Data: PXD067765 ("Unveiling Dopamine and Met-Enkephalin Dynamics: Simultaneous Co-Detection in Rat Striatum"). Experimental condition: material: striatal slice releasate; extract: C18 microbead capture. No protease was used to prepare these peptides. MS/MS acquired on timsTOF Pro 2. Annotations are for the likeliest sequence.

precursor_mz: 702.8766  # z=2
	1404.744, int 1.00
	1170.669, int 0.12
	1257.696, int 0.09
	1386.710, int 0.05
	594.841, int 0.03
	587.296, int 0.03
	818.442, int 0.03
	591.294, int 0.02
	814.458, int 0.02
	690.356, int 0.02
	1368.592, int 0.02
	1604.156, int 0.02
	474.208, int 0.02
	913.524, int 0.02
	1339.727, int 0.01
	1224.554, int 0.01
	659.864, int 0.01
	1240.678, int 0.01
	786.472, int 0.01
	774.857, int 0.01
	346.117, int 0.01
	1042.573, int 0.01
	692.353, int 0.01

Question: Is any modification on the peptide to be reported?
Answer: Nope.

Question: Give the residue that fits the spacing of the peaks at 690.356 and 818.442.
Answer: Taking the difference yields 128.086, in agreement with lysine (K), residue mass 128.095.

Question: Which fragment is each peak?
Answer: 591.294 y5, 690.356 y6 +V, 818.442 y7 +K, 594.841 y10++ +EKI, 346.117 b3 +SEE, 474.208 b4 +K, 587.296 b5 +I, 814.458 b7 +KV, 913.524 b8 +V, 1042.573 b9 +E, 1170.669 b10 +K, 1257.696 b11 +S, 1240.678 b11-NH3, 786.472 a7, 1404.744 parent

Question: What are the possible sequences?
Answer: SEEKIKVVEKSE
Chance of being right: 99%

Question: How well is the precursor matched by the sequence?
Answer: The calculated value is m/z 702.8827, and the resulting error is -8.6 ppm.

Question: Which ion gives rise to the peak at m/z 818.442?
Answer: m/z 818.442 is y7: the last 7 residues (KVVEKSE), charge 1+.

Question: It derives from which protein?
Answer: Neurofilament heavy polypeptide (Nefh, P16884), residues 436 to 447.